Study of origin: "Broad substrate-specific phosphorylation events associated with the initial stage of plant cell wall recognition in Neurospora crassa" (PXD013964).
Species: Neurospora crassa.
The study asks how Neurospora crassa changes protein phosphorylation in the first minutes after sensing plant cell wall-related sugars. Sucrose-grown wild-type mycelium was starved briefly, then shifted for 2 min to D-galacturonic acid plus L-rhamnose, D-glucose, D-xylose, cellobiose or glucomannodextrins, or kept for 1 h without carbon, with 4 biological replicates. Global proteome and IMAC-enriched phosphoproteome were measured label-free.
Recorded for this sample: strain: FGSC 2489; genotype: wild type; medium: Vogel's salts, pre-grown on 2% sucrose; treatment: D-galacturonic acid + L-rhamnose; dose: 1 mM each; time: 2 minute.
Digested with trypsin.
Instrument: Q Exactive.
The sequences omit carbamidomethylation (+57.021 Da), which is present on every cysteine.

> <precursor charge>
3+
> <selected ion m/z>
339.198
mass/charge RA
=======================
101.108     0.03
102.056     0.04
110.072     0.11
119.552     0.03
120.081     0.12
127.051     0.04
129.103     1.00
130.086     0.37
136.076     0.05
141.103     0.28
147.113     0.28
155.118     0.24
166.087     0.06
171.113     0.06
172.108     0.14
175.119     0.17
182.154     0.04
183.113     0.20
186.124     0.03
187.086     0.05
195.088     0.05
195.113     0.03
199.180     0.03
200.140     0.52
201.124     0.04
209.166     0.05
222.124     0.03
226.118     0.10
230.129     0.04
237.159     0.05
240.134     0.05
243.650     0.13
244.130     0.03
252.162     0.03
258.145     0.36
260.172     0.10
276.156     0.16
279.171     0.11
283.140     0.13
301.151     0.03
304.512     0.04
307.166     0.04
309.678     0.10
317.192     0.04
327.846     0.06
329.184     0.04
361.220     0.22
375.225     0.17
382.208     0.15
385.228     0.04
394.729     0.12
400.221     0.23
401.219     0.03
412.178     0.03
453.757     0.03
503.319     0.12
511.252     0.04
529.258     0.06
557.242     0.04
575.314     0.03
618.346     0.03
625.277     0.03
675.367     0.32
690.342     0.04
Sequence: NILGDKVEK
Estimated confidence: 0.99
Molecular formula: C44H78N12O15; Monoisotopic mass: 1014.5710 Da; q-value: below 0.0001; From protein: Heat shock protein 80 (hsp80, Q1K7L5); Residues: 552-560; Species: Neurospora crassa; Precursor neutral mass: 1014.572 Da
Explained peaks: y_1 +K (147.11); y_2 +E (276.16); y_3 +V (375.23); y_4 +K (503.32); y_4 2+ (252.16); y_5 +D (618.35); y_5 2+ (309.68); y_6 +G (675.37); y_7 2+ +L (394.73); y_1-H2O (129.10); y_1-NH3 (130.09); y_2-H2O (258.15); y_4-NH3 2+ (243.65); y_6-H2O 2+ (329.18); a_2 (200.14); internal-GDK (301.15); internal-GDKV (400.22); Imm-K (101.11); Imm-E (102.06)